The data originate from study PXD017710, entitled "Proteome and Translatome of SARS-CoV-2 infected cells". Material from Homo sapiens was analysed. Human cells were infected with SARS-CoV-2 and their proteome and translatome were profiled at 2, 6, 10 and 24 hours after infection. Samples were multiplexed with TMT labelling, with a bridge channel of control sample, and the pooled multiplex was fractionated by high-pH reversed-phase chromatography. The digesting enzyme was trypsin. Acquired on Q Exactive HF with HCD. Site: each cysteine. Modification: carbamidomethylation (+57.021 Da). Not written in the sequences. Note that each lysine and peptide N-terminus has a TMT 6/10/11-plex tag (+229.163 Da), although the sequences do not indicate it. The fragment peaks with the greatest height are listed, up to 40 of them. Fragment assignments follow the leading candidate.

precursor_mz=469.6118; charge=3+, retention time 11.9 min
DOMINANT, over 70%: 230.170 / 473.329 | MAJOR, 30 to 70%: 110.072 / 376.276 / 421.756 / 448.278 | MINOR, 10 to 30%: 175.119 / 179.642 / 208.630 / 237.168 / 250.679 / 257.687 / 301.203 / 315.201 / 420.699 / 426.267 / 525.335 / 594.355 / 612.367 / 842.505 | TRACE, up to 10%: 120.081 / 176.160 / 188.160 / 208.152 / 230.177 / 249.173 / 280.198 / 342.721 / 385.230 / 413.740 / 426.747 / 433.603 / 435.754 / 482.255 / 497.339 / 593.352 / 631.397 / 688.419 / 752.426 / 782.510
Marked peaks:
376.276  y1
473.329  y2
237.168  y2(2+)
631.397  y4
315.201  b4(2+)
426.267  b2-NH3
525.335  b3-NH3
612.367  b4-NH3
448.278  parent-CH4SO(3+)
230.170  tag ion
ID: RGVSM[Oxidation]GTPK (prob. 99%)
Mods: oxidation on M5
Mass error: +1.3 ppm
Bond coverage: 4 of 8
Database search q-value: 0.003
From protein: Cation-independent mannose-6-phosphate receptor (IGF2R, P11717)
Location: 1768-1776